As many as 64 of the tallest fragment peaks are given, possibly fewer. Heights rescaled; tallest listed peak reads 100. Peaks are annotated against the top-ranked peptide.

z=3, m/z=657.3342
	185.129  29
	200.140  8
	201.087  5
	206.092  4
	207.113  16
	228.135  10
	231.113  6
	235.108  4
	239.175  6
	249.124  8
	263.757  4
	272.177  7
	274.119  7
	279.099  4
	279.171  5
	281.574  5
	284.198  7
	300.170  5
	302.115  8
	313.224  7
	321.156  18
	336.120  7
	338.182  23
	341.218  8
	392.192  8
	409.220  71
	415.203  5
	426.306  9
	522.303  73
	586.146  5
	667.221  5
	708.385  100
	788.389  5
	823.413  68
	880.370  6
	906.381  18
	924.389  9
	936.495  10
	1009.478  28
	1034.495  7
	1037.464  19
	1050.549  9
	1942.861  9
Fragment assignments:
y2 +YR	338.182
y3 +A	409.220
y4 +L	522.303
y5 +W	708.385
y6 +D	823.413
y7 +L	936.495
y8 +N	1050.549
b2 +LA	185.129
b3 +V	284.198
b4 +G	341.218
b10	1034.495
y2-NH3	321.156
y3-NH3	392.192
a4	313.224
int. NL-CO	200.140
int. AY-CO	207.113
int. NL	228.135
int. AY	235.108
int. WL-CO	272.177
int. DW-CO	274.119
int. YD	279.099
int. WL	300.170
int. DW	302.115
int. YDG	336.120
Suggested sequence: LAVGLYDGMNLDWLAYR
Reliability: 99%
Other possibilities: none found
Calculated mass: 1968.9768 Da
Error: +2.0 ppm
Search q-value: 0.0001
Measured neutral mass: 1968.981 Da
Order taken from the database: L1-A2, L5-M9, Y16-R17

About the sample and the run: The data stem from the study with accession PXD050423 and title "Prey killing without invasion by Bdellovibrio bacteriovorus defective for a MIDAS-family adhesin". Sample details: organism: Escherichia coli prey with Bdellovibrio bacteriovorus predator; strain: B. bacteriovorus HD100 Δbd0875 on E. coli S17-1; material: empty bdelloplasts enriched by Percoll gradient; genotype: predator deletion of bd0875 (MIDAS adhesin). The digesting enzyme was trypsin. Measured on Q Exactive (HCD).